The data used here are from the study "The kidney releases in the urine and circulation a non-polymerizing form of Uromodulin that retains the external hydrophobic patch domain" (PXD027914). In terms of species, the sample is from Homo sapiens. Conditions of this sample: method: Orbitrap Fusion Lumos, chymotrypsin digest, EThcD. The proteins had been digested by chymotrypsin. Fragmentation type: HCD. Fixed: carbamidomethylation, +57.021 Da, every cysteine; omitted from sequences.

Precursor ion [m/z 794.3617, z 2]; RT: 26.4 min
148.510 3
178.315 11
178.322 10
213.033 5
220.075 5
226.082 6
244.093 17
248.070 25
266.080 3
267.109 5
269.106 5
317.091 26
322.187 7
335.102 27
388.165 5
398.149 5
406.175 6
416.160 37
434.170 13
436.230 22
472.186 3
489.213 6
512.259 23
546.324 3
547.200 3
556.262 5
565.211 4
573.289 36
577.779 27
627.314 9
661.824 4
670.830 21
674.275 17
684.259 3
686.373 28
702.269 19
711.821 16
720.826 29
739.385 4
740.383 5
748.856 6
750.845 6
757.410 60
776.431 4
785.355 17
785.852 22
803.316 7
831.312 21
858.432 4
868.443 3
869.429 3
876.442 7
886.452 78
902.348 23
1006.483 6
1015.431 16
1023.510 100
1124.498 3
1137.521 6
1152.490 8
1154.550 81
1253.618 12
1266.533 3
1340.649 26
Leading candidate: SCSVMHEALHNRF (confidence 99%)
PTMs: only the fixed ones | Calculated mass: 1586.7082 Da | Error: +0.4 ppm | Share of listed intensity explained: 88% | Backbone bonds with an ion: 12 of 12 | Species: Homo sapiens | Observed mass: 1586.709 Da | Stretches of unproven order: none
Peak identities:
148.510 3 unassigned
178.315 11 unassigned
178.322 10 unassigned
213.033 5 unassigned
220.075 5 a2
226.082 6 unassigned
244.093 17 unassigned
248.070 25 b2
266.080 3 unassigned
267.109 5 int(HE)
269.106 5 int(MH)
317.091 26 b3-H2O
322.187 7 y2
335.102 27 b3
388.165 5 unassigned
398.149 5 int(MHE)
406.175 6 a4
416.160 37 b7²⁺
434.170 13 b4
436.230 22 y3
472.186 3 unassigned
489.213 6 unassigned
512.259 23 y8²⁺
546.324 3 unassigned
547.200 3 b5-H2O
556.262 5 y4-NH3
565.211 4 b5
573.289 36 y4
577.779 27 y9²⁺
627.314 9 y10²⁺
661.824 4 y11-H2O²⁺
670.830 21 y11²⁺
674.275 17 a6
684.259 3 b6-H2O
686.373 28 y5
702.269 19 b6
711.821 16 b12²⁺
720.826 29 unassigned
739.385 4 unassigned
740.383 5 y6-NH3
748.856 6 unassigned
750.845 6 y12²⁺
757.410 60 y6
776.431 4 unassigned
785.355 17 parent-H2O²⁺
785.852 22 parent-NH3²⁺
803.316 7 a7
831.312 21 b7
858.432 4 unassigned
868.443 3 y7-H2O
869.429 3 y7-NH3
876.442 7 unassigned
886.452 78 y7
902.348 23 b8
1006.483 6 y8-NH3
1015.431 16 b9
1023.510 100 y8
1124.498 3 a10
1137.521 6 y9-NH3
1152.490 8 b10
1154.550 81 y9
1253.618 12 y10
1266.533 3 b11
1340.649 26 y11